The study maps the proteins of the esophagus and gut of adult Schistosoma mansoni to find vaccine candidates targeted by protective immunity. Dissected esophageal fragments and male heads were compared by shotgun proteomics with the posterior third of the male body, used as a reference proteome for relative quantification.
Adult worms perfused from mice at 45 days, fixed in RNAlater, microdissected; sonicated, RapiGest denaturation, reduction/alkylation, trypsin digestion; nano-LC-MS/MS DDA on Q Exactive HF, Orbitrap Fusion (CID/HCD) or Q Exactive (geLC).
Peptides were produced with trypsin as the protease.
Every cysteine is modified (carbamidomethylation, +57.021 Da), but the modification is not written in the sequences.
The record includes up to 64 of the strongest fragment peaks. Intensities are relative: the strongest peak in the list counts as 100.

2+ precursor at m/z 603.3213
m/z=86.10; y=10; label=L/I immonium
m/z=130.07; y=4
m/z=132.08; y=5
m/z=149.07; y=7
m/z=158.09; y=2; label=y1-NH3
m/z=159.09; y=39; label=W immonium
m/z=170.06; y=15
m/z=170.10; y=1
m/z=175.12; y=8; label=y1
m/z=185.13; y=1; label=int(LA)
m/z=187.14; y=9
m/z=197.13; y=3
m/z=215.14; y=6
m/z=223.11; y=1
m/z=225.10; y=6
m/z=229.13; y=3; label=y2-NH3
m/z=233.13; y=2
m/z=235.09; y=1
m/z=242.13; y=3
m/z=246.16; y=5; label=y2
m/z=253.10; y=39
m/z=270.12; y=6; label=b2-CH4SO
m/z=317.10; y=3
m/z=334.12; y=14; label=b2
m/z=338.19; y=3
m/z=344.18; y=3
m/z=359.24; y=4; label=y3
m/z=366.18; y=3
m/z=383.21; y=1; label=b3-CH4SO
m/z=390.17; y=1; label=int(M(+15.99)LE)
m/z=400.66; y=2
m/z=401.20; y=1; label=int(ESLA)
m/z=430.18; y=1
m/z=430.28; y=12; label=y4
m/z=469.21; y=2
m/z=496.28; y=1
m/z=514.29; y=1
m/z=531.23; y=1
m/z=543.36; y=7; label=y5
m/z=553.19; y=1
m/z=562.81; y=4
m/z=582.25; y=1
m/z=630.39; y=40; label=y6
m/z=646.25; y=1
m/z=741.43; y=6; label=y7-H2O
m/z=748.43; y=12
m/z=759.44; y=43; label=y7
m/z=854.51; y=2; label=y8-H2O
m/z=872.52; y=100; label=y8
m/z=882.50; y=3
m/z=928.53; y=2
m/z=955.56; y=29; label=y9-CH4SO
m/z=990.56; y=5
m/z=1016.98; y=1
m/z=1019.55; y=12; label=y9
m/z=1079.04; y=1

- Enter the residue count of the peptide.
  The peptide has 10 residues.

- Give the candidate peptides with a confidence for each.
  WM(+15.99)LESLAIAR
Confidence: 99%

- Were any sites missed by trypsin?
  There are none.